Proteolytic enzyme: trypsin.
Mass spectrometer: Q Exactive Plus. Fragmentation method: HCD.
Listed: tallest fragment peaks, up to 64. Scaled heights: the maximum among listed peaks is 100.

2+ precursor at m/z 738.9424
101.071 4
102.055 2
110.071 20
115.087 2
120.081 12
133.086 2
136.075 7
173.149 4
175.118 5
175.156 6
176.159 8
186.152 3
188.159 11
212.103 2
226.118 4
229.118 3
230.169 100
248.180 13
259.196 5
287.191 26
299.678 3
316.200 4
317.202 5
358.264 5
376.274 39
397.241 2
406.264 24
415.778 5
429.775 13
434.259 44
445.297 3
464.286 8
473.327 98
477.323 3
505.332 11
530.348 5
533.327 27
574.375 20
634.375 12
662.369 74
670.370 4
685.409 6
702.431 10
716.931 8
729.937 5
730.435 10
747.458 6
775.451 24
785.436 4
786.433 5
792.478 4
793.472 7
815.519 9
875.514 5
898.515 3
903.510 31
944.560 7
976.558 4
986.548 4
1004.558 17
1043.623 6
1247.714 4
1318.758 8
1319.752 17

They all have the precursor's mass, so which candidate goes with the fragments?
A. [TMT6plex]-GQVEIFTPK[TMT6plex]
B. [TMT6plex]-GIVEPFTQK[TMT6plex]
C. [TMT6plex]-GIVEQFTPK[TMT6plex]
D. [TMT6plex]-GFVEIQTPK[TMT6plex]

D, peptide [TMT6plex]-GFVEIQTPK[TMT6plex].

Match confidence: 99%
Annotated peaks:
101.071 → immonium Q
102.055 → immonium E
120.081 → immonium F
229.118 → internal-VE
230.169 → cleaved tag
259.196 → a1+
287.191 → b1+
358.264 → y1-H2O+
376.274 → y1+
406.264 → a2+
434.259 → b2+
473.327 → y2+
505.332 → a3+
533.327 → b3+
574.375 → y3+
634.375 → a4+
662.369 → b4+
685.409 → y4-NH3+
702.431 → y4+
729.937 → precursor-H2O++
730.435 → precursor-NH3++
747.458 → a5+
775.451 → b5+
815.519 → y5+
875.514 → a6+
903.510 → b6+
944.560 → y6+
976.558 → a7+
986.548 → b7-H2O+
1004.558 → b7+
1043.623 → y7+